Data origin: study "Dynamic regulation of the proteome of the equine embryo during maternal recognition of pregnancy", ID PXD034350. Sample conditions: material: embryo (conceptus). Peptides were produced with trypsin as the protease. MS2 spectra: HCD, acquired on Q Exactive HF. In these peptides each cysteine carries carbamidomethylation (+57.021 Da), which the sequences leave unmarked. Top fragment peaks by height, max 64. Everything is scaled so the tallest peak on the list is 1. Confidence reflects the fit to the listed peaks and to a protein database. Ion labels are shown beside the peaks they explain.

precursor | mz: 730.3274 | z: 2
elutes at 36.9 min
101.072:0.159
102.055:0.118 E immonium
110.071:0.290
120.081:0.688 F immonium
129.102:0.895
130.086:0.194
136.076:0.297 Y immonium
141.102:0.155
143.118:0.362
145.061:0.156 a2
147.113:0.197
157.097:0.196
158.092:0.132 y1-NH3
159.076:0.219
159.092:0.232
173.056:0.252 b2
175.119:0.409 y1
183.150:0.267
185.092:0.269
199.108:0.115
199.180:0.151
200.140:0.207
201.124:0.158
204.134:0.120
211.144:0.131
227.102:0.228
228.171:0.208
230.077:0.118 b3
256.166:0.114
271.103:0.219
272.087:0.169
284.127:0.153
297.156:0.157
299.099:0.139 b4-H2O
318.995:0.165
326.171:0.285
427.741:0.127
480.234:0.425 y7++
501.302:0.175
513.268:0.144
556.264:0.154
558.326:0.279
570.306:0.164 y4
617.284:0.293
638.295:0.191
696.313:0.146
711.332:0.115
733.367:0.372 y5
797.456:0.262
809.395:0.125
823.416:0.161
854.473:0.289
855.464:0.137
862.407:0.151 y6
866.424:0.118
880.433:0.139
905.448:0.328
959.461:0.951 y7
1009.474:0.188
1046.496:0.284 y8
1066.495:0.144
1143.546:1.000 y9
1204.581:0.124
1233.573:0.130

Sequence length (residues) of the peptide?
A total of 13 residues.

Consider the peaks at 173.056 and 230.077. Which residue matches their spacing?
Observed 57.021, residue mass 57.021, matched to glycine (G).

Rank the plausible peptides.
GDGSPSPEYTFFR, secure, 99%

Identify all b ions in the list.
b2 and b3.

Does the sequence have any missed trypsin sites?
Missed sites: 0.

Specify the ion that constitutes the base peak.
Identity of m/z 1143.546: y9 - the last 9 residues (PSPEYTFFR), charge 1+.

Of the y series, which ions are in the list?
y1, y4, y5, y6, y7, y8 and y9.